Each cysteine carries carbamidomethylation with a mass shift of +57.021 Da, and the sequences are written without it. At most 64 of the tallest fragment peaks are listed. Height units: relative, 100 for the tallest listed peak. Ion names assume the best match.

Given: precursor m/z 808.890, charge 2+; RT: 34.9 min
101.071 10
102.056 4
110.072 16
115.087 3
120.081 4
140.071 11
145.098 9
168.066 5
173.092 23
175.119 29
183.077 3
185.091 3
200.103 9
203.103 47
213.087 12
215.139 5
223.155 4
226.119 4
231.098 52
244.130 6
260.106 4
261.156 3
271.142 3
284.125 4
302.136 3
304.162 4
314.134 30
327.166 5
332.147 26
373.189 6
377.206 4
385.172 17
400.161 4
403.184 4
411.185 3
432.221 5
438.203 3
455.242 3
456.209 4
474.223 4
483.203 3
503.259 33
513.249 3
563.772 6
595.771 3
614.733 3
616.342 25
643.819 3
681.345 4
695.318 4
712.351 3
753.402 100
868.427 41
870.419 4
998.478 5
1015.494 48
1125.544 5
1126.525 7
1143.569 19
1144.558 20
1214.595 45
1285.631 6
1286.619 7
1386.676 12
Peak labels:
y1 +R: 175.119
y2 +E: 304.162
y3 +Q: 432.221
y4 +A: 503.259
y5 +L: 616.342
y6 +H: 753.402
y7 +D: 868.427
y8 +F: 1015.494
y10 +AQ: 1214.595
y11 +A: 1285.631
y12 +T: 1386.676
b2 +TE: 231.098
b3 +T: 332.147
b4 +A: 403.184
b5 +A: 474.223
y8-NH3: 998.478
y9-H2O: 1125.544
y9-NH3: 1126.525
y9-NH3++: 563.772
b2-H2O: 213.087
b3-H2O: 314.134
b4-H2O: 385.172
b5-H2O: 456.209
a2: 203.103
internal TA-CO: 145.098
internal TA: 173.092
internal AQ: 200.103
internal TAA-H2O: 226.119
internal TAA: 244.130
internal AAQ: 271.142
internal ETA-H2O: 284.125
internal ETA: 302.136
internal FDH: 400.161
internal FDHL: 513.249
imm(Q): 101.071
imm(E): 102.056
imm(H): 110.072
imm(F): 120.081
Peptide: TETAAQFDHLAQER
Estimated confidence: 0.99
Intensity explained: 83%; Backbone bonds with an ion: 12 of 13; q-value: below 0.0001; From protein: VWFA domain-containing protein (HMPREF9195_01818, A0AA87NQQ6); Residues: 577-590; Residues whose order the peaks leave open: T1-E2

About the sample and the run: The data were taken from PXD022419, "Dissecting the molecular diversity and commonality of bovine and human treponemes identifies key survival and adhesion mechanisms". Sample conditions: material: cell pellet. Cleavage enzyme: trypsin. Mass spectrometer used: Q Exactive.